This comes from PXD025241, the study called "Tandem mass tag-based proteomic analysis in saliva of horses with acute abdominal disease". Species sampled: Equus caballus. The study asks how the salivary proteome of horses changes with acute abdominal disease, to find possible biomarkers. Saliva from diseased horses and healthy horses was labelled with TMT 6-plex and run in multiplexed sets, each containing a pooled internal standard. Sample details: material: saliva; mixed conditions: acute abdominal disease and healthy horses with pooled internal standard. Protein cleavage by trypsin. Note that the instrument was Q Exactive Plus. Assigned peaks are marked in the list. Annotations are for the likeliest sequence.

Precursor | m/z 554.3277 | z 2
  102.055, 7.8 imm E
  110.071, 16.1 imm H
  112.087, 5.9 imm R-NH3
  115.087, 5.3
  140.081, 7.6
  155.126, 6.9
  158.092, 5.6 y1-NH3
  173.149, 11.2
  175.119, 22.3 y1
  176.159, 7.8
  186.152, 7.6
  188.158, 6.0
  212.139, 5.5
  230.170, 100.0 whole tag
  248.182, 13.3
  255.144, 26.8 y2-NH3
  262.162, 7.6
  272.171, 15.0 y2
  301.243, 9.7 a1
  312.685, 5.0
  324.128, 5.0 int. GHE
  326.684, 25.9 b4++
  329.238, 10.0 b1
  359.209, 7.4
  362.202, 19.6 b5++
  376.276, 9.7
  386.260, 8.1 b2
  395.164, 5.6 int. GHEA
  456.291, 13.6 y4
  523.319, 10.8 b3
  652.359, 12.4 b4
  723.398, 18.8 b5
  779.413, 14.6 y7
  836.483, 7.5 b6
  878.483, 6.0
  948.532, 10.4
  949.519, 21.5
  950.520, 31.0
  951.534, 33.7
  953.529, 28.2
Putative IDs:
1. (tmt)-VGHEALPR	99%
Mods: a TMT 6/10/11-plex tag on the N-terminus
Formula: C46[13C]4H83N14[15N]O13
Theoretical neutral mass: 1106.6399 Da
Error: +0.8 ppm
Intensity explained: 61%
Precursor neutral mass: 1106.641 Da
Specificity: one end was not made by the enzyme
Order taken from the database: none